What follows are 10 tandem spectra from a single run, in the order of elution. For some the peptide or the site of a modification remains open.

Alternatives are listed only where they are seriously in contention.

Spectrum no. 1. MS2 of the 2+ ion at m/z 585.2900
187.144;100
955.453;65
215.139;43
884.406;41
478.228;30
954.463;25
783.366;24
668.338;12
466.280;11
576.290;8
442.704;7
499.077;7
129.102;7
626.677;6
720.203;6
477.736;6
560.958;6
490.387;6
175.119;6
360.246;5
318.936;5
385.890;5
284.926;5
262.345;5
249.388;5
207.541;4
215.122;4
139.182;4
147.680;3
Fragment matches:
175.119  y1
187.144  a2
215.139  b2
442.704  y7²⁺
466.280  y3
478.228  y8²⁺
576.290  p-H2O²⁺
668.338  y5
783.366  y6
884.406  y7
955.453  y8
Peptide candidates:
* TLATDSN[+0.9840]KYR: 0.90
Precursor neutral mass: 1168.565 Da

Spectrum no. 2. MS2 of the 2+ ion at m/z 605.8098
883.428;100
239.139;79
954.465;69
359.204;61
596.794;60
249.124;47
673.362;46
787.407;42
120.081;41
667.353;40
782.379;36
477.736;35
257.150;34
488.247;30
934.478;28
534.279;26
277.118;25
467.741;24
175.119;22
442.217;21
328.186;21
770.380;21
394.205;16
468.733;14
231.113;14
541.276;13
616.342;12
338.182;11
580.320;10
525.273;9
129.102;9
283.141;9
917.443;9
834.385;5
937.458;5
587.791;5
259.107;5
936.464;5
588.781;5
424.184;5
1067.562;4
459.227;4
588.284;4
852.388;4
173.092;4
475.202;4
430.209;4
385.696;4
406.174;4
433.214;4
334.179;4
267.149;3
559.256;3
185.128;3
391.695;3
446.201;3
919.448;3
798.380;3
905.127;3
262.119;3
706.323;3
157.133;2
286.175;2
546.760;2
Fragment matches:
157.133  int LA-CO
173.092  int AT
175.119  y1
185.128  int LA
239.139  b2-H2O
257.150  b2
286.175  int LAT
328.186  b3
334.179  y5²⁺
338.182  y2
391.695  y6²⁺
433.214  y7-H2O²⁺
442.217  y7²⁺
468.733  y8-H2O²⁺
477.736  y8²⁺
525.273  y9-H2O²⁺
534.279  y9²⁺
580.320  y4
667.353  y5
782.379  y6
883.428  y7
954.465  y8
Peptide candidates:
* [+42.0106]-TLATDSNKYR: 0.99
Precursor neutral mass: 1209.605 Da

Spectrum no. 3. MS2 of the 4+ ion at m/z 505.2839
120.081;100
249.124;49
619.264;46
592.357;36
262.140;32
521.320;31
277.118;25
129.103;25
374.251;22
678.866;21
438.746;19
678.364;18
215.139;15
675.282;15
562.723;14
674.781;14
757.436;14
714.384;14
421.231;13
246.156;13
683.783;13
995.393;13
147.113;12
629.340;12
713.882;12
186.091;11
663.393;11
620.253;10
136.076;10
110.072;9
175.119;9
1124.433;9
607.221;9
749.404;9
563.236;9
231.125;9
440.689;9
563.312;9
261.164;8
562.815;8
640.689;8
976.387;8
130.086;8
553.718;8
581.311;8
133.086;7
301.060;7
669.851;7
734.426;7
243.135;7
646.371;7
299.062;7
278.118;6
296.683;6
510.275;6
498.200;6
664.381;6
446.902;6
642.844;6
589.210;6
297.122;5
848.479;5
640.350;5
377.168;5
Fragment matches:
110.072  imm(H)
120.081  imm(F)
136.076  imm(Y)
175.119  y1
246.156  y2
249.124  int FE-CO
261.164  y4²⁺
277.118  int FE
296.683  y5²⁺
374.251  y3
421.231  y11³⁺
438.746  b7-H2O²⁺
521.320  y4
562.815  y10²⁺
563.312  y10²⁺ iso1
592.357  y5
629.340  b5
640.350  y16³⁺
640.689  y16³⁺ iso1
642.844  b10²⁺
646.371  y6-NH3
663.393  y6
669.851  b11-NH3²⁺
678.364  b11²⁺
678.866  b11²⁺ iso1
713.882  b12²⁺
714.384  b12²⁺ iso1
734.426  y7
749.404  b13²⁺
757.436  b6
848.479  y8
Peptide candidates:
* VPRFEKHLYNAAAFKAR: 0.99
Precursor neutral mass: 2017.106 Da

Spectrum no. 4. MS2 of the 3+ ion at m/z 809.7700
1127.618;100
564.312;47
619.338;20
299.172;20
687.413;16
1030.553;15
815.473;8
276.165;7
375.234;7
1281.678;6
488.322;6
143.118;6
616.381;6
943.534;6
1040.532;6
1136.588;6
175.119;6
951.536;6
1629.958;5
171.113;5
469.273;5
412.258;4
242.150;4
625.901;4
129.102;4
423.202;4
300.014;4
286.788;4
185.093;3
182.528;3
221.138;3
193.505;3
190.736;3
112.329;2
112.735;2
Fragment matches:
143.118  a2
171.113  b2
175.119  y1
185.093  int PS
242.150  int LQ
276.165  y2
299.172  b3
375.234  y3
412.258  b4
469.273  b5
488.322  y4
564.312  y10²⁺
616.381  y5
619.338  y11-H2O²⁺
687.413  y6
815.473  y7
943.534  y8
1030.553  y9
1040.532  b11-H2O
1127.618  y10
1281.678  b13-H2O
Peptide candidates:
* GLQLGQTSTATIQPSQQAQIVTR isolated at M+1: 0.75
* GLQLGQTSTATIQ[+0.9840]PSQQAQIVTR: 0.15
The extra dalton could be deamidation or an isotope peak.
Precursor neutral mass: 2426.288 Da (M+1 peak)

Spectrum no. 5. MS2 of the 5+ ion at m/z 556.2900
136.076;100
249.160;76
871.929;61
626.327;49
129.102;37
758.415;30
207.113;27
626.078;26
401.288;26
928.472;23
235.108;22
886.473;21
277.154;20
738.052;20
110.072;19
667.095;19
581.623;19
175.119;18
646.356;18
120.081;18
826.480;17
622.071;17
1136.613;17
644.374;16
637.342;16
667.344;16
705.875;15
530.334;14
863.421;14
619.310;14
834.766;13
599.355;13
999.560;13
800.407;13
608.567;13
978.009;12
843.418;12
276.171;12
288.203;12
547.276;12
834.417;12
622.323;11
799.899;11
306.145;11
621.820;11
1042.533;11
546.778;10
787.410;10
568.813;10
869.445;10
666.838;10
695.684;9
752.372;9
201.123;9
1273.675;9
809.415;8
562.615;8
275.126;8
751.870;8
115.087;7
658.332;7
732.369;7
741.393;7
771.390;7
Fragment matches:
110.072  imm(H)
120.081  imm(F)
136.076  imm(Y)
175.119  y1
207.113  int YA-CO
235.108  int YA
249.160  a2
275.126  int HH
276.171  int FK
277.154  b2
288.203  y2
306.145  int YAA
401.288  y3
530.334  y4
562.615  y14³⁺
568.813  y9²⁺
581.623  y15³⁺
619.310  y16³⁺
637.342  y10²⁺
644.374  y5
705.875  y11²⁺
738.052  y19³⁺
741.393  y6-NH3
758.415  y6
771.390  y12²⁺
799.899  y13²⁺
800.407  y13²⁺ iso1
843.418  y14²⁺
863.421  y15-NH3²⁺
869.445  y7-NH3
871.929  y15²⁺
886.473  y7
928.472  y16²⁺
978.009  y17²⁺
999.560  y8
1042.533  y18²⁺
1136.613  y9
1273.675  y10
Peptide candidates:
* IYAAFKEVLGSGMHHHLQNNELLR: 0.90
Precursor neutral mass: 2776.414 Da

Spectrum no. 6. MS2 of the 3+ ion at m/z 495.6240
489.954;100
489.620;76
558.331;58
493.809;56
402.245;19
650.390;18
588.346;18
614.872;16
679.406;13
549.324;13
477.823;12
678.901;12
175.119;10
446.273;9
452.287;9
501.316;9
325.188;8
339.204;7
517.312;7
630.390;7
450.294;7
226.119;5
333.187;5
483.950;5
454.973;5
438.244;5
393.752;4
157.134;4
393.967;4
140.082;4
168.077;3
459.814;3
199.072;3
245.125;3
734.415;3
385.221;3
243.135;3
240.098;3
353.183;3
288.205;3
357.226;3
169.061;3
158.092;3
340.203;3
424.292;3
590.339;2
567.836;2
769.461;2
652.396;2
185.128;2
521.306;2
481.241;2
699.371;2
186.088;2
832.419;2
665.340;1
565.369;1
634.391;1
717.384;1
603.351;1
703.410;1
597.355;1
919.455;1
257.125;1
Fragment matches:
157.134  int AL-CO
158.092  a2
168.077  b2-H2O
169.061  b2-NH3
175.119  y1
185.128  int AL
186.088  b2
240.098  b3-NH3
243.135  int LE
245.125  y2-NH3
257.125  b3
333.187  y3
353.183  b4-NH3
357.226  int SLR
393.752  y7²⁺
446.273  y4
450.294  y8²⁺
481.241  b5-H2O
489.620  p-H2O³⁺
489.954  p-H2O³⁺ iso1
493.809  y9²⁺
517.312  y5
549.324  y10-H2O²⁺
558.331  y10²⁺
567.836  b11-H2O²⁺
603.351  b12-H2O²⁺
614.872  y11²⁺
630.390  y6
650.390  y12²⁺
678.901  y13²⁺
679.406  y13²⁺ iso1
699.371  b7
769.461  y7-NH3
Peptide candidates:
* QGALESLRLALASR: 0.99
Precursor neutral mass: 1483.850 Da

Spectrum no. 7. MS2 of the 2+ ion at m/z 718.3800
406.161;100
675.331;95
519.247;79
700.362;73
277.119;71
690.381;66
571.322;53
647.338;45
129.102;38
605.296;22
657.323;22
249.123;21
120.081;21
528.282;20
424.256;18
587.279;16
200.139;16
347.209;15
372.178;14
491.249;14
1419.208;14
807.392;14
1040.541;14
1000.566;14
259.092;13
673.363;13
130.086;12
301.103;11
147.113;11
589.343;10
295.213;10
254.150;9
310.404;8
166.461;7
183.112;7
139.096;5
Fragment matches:
120.081  imm(F)
129.102  y1-H2O
130.086  y1-NH3
147.113  y1
Peptide candidates:
* FKRSAQFFNYK: 0.60
Precursor neutral mass: 1434.745 Da

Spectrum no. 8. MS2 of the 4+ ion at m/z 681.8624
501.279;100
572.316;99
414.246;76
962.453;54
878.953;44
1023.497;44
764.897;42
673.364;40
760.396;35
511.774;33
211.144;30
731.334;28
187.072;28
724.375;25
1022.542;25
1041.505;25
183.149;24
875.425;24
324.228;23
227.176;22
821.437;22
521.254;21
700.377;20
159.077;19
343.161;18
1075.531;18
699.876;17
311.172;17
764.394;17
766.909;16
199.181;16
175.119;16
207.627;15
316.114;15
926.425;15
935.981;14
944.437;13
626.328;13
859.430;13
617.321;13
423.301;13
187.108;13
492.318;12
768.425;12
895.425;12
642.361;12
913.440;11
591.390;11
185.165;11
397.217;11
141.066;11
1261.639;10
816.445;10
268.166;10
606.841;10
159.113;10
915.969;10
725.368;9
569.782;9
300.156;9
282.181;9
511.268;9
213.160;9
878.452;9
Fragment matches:
159.077  a2
159.113  int VS-CO
175.119  y1
183.149  int PL-CO
185.165  int LV-CO
187.072  b2
187.108  int VS
199.181  int LL-CO
207.627  y4²⁺
211.144  int PL
213.160  int LV
227.176  int LL
316.114  b3
324.228  int PLL
397.217  y4-NH3
414.246  y4
423.301  int PLLV
501.279  y5
521.254  b9²⁺
569.782  b10²⁺
572.316  y6
617.321  b11-H2O²⁺
626.328  b11²⁺
673.364  y7
760.396  y8
766.909  b14-H2O²⁺
816.445  b15-H2O²⁺
875.425  y9
895.425  b8-H2O
913.440  b8
944.437  y10-H2O
962.453  y10
1023.497  b9-H2O
1041.505  b9
1075.531  y11
1261.639  y13
Peptide candidates:
* GEELFHSLQPLLVSVLSDSTASPAAR: 0.99
Precursor neutral mass: 2723.420 Da

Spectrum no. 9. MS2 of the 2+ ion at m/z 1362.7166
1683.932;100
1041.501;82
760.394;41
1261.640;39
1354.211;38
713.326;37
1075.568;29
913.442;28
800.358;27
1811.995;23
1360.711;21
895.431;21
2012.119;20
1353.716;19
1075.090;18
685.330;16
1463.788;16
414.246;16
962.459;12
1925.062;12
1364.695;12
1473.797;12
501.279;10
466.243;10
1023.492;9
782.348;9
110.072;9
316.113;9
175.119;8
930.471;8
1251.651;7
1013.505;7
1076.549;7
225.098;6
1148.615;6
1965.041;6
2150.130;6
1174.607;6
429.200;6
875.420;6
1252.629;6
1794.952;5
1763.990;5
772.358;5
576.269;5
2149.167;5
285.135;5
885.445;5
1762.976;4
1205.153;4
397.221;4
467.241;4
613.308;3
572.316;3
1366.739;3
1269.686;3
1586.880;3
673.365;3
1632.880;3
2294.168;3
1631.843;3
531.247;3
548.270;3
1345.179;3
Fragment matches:
110.072  imm(H)
175.119  y1
225.098  int HS
285.135  int FH
316.113  b3
397.221  y4-NH3
414.246  y4
429.200  b4
466.243  int HSLQ
501.279  y5
548.270  a5
572.316  y6
576.269  b5
673.365  y7
685.330  a6
713.326  b6
760.394  y8
782.348  b7-H2O
800.358  b7
875.420  y9
885.445  a8
895.431  b8-H2O
913.442  b8
962.459  y10
1013.505  a9
1023.492  b9-H2O
1041.501  b9
1075.090  y21²⁺
1148.615  y22²⁺
1174.607  y12
1205.153  y23²⁺
1251.651  b11
1261.640  y13
1269.686  y24²⁺
1353.716  p-H2O²⁺
1354.211  p-NH3²⁺
1360.711  y14
1463.788  b13
1473.797  y15
1586.880  y16
1632.880  b15-NH3
1683.932  y17
1762.976  b16
1763.990  b16 iso1
1794.952  y18-NH3
1811.995  y18
1925.062  y19
1965.041  b18
2012.119  y20
2149.167  y21
2294.168  b22-NH3
Peptide candidates:
* GEELFHSLQPLLVSVLSDSTASPAAR: 0.99
Precursor neutral mass: 2723.419 Da

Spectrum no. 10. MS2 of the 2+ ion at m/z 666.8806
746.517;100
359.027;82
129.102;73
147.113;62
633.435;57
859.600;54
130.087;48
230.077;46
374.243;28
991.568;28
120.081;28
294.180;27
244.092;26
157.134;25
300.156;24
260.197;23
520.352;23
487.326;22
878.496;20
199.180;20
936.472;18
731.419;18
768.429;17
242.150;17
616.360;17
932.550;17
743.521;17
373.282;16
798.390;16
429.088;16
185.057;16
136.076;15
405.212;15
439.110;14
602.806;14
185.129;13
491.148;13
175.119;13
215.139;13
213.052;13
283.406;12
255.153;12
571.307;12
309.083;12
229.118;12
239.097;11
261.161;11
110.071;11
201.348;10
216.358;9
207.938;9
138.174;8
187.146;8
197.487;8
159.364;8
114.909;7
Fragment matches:
120.081  imm(F)
129.102  y1-H2O
130.087  y1-NH3
147.113  y1
213.052  b2-NH3
230.077  b2
260.197  y2
373.282  y3
374.243  int LLF
487.326  int LLLF
520.352  y4
633.435  y5
746.517  y6
859.600  y7
Peptide candidates:
* DNNELLLFILK isolated at M+1: 0.70
* DNN[+0.9840]ELLLFILK: 0.20
The extra dalton could be deamidation or an isotope peak.
Precursor neutral mass: 1331.747 Da (M+1 peak)

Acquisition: organism=Homo sapiens. Digestion enzyme: trypsin. For these spectra the fragmentation method was HCD.